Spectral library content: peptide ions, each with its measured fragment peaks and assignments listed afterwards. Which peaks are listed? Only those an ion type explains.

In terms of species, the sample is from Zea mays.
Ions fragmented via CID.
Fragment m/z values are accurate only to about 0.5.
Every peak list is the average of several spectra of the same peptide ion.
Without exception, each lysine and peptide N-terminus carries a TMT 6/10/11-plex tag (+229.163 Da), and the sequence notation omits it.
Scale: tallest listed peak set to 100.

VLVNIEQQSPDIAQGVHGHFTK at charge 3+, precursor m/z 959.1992
376.44;11 y1
442.39;22 b2
477.42;18 y2
541.33;18 b3
624.46;37 y3
655.51;45 b4
656.61;16 b4 iso1
712.42;47 y11^2+
761.52;28 y4
768.55;33 b5
818.53;100 y5
819.54;24 y5 iso1
862.13;27 y14^2+
897.56;33 b6
898.55;12 b6 iso1
1025.54;25 b7
1026.62;14 b7 iso1
1029.69;15 b17^2+
1111.62;22 y8
1126.92;16 b19^2+
1153.71;21 b8
1168.41;28 y19^2+
1217.95;13 y20^2+
1222.59;21 y9-NH3 or b9-H2O
1240.62;41 b9
1241.59;15 b9 iso1
1274.28;14 y21^2+
1635.95;16 y13
1637.05;15 y13 iso1
Posterior probability: 99%

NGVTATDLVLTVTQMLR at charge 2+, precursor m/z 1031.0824
344.31;18 b1
401.27;29 b2
500.41;53 b3
601.39;19 b4
648.49;14 y5
672.40;12 b5
747.54;16 y6
773.56;26 b6
848.49;22 y7
871.40;20 b7-NH3
888.49;78 b7
889.47;39 b7 iso1
961.57;42 y8
962.51;12 y8 iso1
984.48;13 b8-NH3
1001.66;28 b8
1060.52;16 y9
1061.61;12 y9 iso1
1100.69;30 b9
1101.65;21 b9 iso1
1173.68;100 y10
1174.83;47 y10 iso1
1288.68;16 y11
1389.83;24 y12
1390.76;20 y12 iso1
1460.81;13 y13
1561.84;61 y14
1562.78;27 y14 iso1
Posterior probability: 99%

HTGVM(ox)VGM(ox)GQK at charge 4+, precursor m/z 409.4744
367.19;7 b1
376.31;80 y1
383.19;7 y5^2+
435.79;11 b6^2+
464.34;60 b7^2+
504.36;5 y2
525.36;4 b3
537.91;100 b8^2+
544.38;13 y3-NH3
561.37;9 y3
566.44;21 b9^2+
Posterior probability: 99%

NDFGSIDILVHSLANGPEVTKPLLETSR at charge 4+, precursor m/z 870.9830
459.34;10 b2
606.31;9 b3
721.11;54 b11^2+
726.85;18 y18^3+
732.42;9 b5-H2O
750.40;12 b5
764.59;27 b12^2+
799.94;19 y12^2+
815.46;22 y7
820.97;12 b13^2+
828.65;45 y13^2+
835.47;23 a6 or y21^3+
913.49;13 b15^2+
921.06;41 y15^2+
977.56;43 y16^2+
978.41;100 b7
979.40;21 b7 iso1
1008.45;11 y26^3+
1012.03;15 y17-H2O^2+
1021.19;67 y17^2+
1089.83;84 y18^2+
1103.23;10 b27^3+
1139.36;32 y19^2+
1204.62;30 b9
1303.65;37 b10
1304.55;18 b10 iso1
Posterior probability: 99%